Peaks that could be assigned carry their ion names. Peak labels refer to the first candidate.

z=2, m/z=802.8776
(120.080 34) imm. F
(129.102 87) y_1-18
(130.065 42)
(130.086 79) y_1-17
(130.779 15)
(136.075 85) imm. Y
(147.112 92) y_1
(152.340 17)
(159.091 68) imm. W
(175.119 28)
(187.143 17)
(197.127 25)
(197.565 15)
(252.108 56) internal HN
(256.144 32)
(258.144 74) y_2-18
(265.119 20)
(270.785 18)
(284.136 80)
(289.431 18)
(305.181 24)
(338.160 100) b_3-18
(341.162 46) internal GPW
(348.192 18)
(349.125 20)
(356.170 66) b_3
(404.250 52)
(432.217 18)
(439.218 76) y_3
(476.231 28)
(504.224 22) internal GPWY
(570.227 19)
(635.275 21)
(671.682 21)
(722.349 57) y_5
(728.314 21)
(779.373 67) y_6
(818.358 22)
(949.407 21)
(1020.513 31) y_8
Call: AFHNDQLGPWYEK
ID confidence: 0.99
Next best: -
Modifications: none
Molecular formula: C75H101N19O21
Calculated monoisotopic mass: 1603.7419 Da
Bond coverage: 6 of 12
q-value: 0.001
From protein: Ornithine aminotransferase (rocD, A0A0B6AK49)
Position in protein: 82-94
Species: Priestia megaterium
Measured neutral mass: 1603.741 Da
Order not fixed by the main ion series: A1-H3, N4-D5, Q6-L7, P9-W10, Y11-E12

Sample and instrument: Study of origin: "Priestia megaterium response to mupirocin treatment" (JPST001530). The sample was prepared from Priestia megaterium NBRC 15308 = ATCC 14581. Conditions of this sample: strain: NBRC 15308 (ATCC 14581). The digest was prepared with trypsin. The spectra were recorded on Q Exactive.